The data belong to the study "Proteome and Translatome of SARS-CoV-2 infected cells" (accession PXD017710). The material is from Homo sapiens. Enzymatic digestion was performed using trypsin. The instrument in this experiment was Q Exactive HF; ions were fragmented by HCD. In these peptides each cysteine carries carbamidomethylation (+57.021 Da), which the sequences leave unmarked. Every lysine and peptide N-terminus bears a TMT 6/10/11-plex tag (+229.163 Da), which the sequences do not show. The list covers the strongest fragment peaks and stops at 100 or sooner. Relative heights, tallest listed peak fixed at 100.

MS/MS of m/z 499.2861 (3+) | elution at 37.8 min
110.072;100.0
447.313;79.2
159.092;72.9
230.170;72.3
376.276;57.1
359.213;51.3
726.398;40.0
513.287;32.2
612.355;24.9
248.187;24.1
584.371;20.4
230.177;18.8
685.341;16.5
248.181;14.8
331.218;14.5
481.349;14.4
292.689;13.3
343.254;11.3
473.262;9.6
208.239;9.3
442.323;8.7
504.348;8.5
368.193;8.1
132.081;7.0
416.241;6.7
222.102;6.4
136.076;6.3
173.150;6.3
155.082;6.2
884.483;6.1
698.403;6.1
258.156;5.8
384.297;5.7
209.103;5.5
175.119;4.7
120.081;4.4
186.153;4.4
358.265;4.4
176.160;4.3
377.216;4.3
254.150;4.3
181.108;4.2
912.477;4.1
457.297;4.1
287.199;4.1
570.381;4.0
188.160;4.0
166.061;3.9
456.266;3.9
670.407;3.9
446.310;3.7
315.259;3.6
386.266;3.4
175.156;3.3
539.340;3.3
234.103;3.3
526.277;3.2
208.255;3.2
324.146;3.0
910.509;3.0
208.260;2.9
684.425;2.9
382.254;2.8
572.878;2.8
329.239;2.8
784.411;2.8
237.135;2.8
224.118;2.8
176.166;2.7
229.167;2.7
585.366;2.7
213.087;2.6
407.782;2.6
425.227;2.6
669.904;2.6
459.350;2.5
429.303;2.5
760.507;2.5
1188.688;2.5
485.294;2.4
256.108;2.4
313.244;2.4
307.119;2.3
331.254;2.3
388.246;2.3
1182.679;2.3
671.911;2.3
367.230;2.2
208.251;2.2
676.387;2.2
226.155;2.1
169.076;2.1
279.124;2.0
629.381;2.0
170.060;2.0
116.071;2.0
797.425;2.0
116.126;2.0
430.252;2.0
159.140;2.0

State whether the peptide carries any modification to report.
No, none.

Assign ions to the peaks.
376.276 [y1 +K] | 447.313 [y2 +A] | 584.371 [y3 +H] | 292.689 [y3^2+] | 359.213 [b1 +E] | 456.266 [b2 +P] | 513.287 [b3 +G] | 612.355 [b4 +V] | 726.398 [b5 +N] | 912.477 [b6 +W] | 358.265 [y1-H2O] | 429.303 [y2-H2O] | 377.216 [y4-NH3^2+] | 331.218 [a1] | 485.294 [a3] | 698.403 [a5] | 884.483 [a6] | 155.082 [PG internal] | 181.108 [HA-CO internal] | 209.103 [HA internal] | 254.150 [PGV internal] | 324.146 [WH internal] | 368.193 [PGVN internal] | 110.072 [imm H] | 159.092 [imm W] | 230.170 [tag ion]

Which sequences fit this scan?
1. EPGVNWHAK (0.99)

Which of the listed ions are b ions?
b1, b2, b3, b4, b5 and b6.

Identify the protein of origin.
Opioid growth factor receptor (OGFR, Q9NZT2), residues 139 to 147.

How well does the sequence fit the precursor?
Calculation gives m/z 499.2856, hence an error of +1.1 ppm.